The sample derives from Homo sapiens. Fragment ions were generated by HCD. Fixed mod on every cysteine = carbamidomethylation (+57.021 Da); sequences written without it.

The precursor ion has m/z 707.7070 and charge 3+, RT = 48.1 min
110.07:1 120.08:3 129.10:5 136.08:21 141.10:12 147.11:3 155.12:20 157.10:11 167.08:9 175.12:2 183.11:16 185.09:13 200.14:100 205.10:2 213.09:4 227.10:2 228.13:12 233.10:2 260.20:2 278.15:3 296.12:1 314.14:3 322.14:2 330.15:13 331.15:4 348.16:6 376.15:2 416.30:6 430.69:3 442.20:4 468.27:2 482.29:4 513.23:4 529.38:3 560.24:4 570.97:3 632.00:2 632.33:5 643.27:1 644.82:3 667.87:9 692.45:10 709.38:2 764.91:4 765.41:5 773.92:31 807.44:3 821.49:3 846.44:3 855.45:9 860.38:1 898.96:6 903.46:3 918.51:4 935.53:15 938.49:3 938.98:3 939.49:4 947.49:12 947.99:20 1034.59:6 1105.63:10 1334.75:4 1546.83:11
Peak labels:
a2 200.14
y13++ 773.92
immonium Y 136.08
y16++ isotope 947.99
y7 935.53
PSY-H2O internal 330.15
PS internal 185.09
b2 228.13
y16++ 947.49
y13 1546.83
PS-CO internal 157.10
y9 1105.63
y5 692.45
PS-H2O internal 167.08
y11++ 667.87
y14++ 855.45
y8 1034.59
y15++ 898.96
PSY internal 348.16
y3 416.30
y13-NH3++ 765.41
y11 1334.75
PDTQA internal 513.23
PD internal 213.09
y13-H2O++ 764.91
PSYPD internal 560.24
PDTQ internal 442.20
y7-NH3 918.51
y16-NH3++ isotope 939.49
y4 529.38
y6 821.49
PDT internal 314.14
y16-NH3++ 938.98
y16-H2O++ 938.49
y14-H2O++ 846.44
y7++ 468.27
y16+++ 632.00
y2 260.20
YPD internal 376.15
PDT-H2O internal 296.12
Sequences that fit:
* NIPSYPDTQAVNEYLRKL (high, 99%)
Modifications: none
Molecular formula: C95H149N25O30
Bonds covered: 13 of 17
From protein: Alsin (ALS2, Q96Q42)
Organism: Homo sapiens
Precursor neutral mass: 2120.099 Da
Stretches of unproven order: N1-I2, P6-D7, T8-Q9, K17-L18